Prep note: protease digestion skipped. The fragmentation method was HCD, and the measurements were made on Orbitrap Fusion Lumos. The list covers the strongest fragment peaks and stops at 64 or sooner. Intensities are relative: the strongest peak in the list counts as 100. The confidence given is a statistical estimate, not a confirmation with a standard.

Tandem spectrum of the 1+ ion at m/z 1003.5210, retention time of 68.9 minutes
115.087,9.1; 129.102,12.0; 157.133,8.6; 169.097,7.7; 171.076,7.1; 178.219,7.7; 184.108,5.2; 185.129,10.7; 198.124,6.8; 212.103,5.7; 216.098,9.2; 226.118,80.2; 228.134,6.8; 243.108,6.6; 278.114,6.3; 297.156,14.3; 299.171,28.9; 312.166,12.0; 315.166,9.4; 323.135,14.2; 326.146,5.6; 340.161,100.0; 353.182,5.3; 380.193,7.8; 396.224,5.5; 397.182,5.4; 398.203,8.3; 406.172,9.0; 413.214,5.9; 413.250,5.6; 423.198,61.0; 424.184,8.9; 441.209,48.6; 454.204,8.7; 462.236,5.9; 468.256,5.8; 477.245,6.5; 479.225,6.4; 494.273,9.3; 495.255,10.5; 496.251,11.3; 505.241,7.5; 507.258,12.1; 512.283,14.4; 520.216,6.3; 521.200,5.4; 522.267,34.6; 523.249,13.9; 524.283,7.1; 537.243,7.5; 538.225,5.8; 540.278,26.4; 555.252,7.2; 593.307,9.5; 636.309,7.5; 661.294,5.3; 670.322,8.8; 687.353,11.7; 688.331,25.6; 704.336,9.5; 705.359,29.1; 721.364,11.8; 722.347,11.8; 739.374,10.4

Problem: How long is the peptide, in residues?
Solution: The peptide is 9 residues long.

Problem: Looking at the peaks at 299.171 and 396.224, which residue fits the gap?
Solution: For a gap of 97.053, the match is proline (P), with residue mass 97.053.

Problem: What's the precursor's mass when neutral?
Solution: Neutral mass: 1002.514 Da; formula: (m/z − 1.00728) × 1.

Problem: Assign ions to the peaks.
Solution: 705.359 (y6+), 185.129 (b2+ +AL), 299.171 (b3+ +N), 396.224 (b4+ +P), 524.283 (b5+ +Q), 739.374 (b7+ +NT), 462.236 (y4-H2O+), 687.353 (y6-H2O+), 688.331 (y6-NH3+), 507.258 (b5-NH3+), 721.364 (b7-H2O+), 722.347 (b7-NH3+), 157.133 (a2+)

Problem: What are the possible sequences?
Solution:
1) ALNPQNTVF (near certain, 99%)

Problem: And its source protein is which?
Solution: Heat shock 70 kDa protein 1A (HSPA1A, P0DMV8), residues 60 to 68.

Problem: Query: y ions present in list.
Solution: y6.

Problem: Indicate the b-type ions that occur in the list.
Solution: b2, b3, b4, b5 and b7.